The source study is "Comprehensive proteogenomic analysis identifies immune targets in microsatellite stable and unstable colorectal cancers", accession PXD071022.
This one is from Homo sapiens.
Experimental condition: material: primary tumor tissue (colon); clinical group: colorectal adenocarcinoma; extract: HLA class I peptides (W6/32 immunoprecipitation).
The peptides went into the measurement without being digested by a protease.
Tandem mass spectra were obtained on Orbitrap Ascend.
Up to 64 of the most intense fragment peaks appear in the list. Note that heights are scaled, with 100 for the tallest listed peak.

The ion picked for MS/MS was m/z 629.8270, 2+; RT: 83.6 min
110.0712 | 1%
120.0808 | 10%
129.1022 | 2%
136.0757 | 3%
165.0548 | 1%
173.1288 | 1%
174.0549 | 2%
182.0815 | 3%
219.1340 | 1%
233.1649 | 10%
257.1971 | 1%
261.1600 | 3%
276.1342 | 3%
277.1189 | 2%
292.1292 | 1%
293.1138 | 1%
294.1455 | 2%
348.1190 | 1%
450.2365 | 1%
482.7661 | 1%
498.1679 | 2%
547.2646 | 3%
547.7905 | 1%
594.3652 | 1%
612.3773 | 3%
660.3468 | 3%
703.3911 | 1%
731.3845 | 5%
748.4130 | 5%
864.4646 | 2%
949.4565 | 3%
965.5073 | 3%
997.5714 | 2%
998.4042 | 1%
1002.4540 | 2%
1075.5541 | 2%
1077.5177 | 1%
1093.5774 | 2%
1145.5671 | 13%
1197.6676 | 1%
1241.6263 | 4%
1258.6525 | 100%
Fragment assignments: y2 +QF (294.1455), y8 (1002.4540), b2 +KK (257.1971), b7 (864.4646), b8 +T (965.5073), b9 +Q (1093.5774), y2-H2O (276.1342), y2-NH3 (277.1189), b9-H2O (1075.5541), prec (1258.6525), immonium F (120.0808)
ID: KKPESFFTQF (prob. 90%)
Mods: none
Calculated mass: 1257.6394 Da
Explained intensity: 61%
Bond coverage: 4 of 9
Taxon: Homo sapiens